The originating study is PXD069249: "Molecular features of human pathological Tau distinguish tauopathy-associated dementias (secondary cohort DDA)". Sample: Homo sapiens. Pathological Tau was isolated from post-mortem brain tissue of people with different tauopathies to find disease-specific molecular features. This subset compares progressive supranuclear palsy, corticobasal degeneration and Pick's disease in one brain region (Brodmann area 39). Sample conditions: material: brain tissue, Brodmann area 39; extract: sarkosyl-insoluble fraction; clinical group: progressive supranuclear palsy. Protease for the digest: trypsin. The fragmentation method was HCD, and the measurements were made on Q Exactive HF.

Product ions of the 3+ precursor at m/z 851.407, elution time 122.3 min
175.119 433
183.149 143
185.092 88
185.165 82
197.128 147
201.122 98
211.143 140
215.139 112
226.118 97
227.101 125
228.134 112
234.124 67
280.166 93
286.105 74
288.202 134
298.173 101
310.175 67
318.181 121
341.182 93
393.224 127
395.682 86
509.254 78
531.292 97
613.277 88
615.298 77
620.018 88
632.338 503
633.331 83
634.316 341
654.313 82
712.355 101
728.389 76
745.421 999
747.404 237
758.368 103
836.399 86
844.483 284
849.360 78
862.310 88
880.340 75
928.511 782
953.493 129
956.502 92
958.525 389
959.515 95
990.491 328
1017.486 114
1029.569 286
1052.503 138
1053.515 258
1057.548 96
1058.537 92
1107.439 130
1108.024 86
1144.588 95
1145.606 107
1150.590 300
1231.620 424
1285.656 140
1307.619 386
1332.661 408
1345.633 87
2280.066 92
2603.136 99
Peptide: LNEDM(+15.99)ACSVAGITSDANVLTNELR, secure, 99%
Mods: oxidation on M5
Elemental formula: C103H174N30O41S2
Bonds covered: 13 of 23
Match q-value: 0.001
Neutral mass: 2551.199 Da
Residues whose order the peaks leave open: L1-N2, E3-G11, N21-E22
Fragment matches:
m/z 175.12: y1
m/z 197.13: int. IT-H2O
m/z 215.14: int. IT
m/z 228.13: b2
m/z 288.20: y2
m/z 531.29: y4
m/z 615.30: y5-NH3
m/z 632.34: y5
m/z 728.39: y6-NH3
m/z 745.42: y6
m/z 844.48: y7
m/z 862.31: b8-H2O
m/z 958.53: y8
m/z 1029.57: y9
m/z 1107.44: b11
m/z 1144.59: y10
m/z 1231.62: y11
m/z 1332.66: y12